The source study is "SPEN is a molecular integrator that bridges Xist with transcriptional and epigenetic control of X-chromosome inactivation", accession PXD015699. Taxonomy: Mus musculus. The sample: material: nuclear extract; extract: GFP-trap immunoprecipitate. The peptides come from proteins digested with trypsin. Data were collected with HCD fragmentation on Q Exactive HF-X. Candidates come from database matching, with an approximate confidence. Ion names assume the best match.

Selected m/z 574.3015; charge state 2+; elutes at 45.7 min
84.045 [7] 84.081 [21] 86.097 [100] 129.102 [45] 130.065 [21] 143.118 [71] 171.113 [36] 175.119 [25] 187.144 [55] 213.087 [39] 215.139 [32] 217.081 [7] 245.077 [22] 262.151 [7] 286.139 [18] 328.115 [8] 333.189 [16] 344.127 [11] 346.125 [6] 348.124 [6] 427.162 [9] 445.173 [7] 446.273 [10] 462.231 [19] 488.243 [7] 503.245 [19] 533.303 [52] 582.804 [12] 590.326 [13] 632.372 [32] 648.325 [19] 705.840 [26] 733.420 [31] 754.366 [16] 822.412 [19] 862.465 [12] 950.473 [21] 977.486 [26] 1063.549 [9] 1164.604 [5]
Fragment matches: imm. E-18 84.05; imm. L/I 86.10; a2 143.12; b2 171.11; y1 175.12; int. DE-28 217.08; int. DE 245.08; y2 262.15; b3 286.14; int. DET-18 328.12; y3 333.19; int. DET 346.13; y4 446.27; y5 533.30; y6 632.37; y7 733.42; y8 862.47; y9 977.49
Shortlist: {"GLDETVSIASR": 0.99}
Molecular formula: C47H82N14O19; Bonds covered: 9 of 10; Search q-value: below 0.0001; Taxon: Mus musculus; Order not fixed by the main ion series: G1-L2
Probably mixed in: ITPDMTLQTMKGTER (3+, m/z 574.62): b2 215.14; y4 462.23; y5 590.33; y7 822.41; y8 950.47; y9 1063.55; y10 1164.60